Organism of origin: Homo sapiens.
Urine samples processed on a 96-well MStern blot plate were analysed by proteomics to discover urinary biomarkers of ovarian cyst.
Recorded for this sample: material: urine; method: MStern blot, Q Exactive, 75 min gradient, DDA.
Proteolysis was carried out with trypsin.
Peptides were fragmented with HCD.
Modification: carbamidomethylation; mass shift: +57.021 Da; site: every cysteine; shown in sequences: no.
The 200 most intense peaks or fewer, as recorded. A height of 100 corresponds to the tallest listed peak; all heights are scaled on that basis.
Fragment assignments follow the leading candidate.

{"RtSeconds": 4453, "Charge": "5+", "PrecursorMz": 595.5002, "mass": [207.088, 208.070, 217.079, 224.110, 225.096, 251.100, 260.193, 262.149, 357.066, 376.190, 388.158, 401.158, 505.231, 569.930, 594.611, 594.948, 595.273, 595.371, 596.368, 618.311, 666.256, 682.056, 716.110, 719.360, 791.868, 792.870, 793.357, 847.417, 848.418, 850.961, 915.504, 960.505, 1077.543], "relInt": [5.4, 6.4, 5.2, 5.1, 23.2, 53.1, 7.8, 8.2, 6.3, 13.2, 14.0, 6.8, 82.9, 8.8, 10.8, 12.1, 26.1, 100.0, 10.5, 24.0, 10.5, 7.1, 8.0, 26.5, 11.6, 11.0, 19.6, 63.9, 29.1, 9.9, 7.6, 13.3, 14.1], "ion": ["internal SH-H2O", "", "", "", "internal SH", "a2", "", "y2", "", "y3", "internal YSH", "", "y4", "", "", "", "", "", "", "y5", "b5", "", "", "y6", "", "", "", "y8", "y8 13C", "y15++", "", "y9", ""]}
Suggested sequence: DYSHYYTTIQDLRDKILGATIENSR with an M+1 precursor [0.85]
Modified residues: none | Molecular formula: C130H202N36O44 | Monoisotopic mass: 2971.4676 Da | Backbone bonds with an ion: 9 of 24 | Protein: Keratin, type I cytoskeletal 19 (KRT19, P08727) | Position in protein: 126-150 | Taxon: Homo sapiens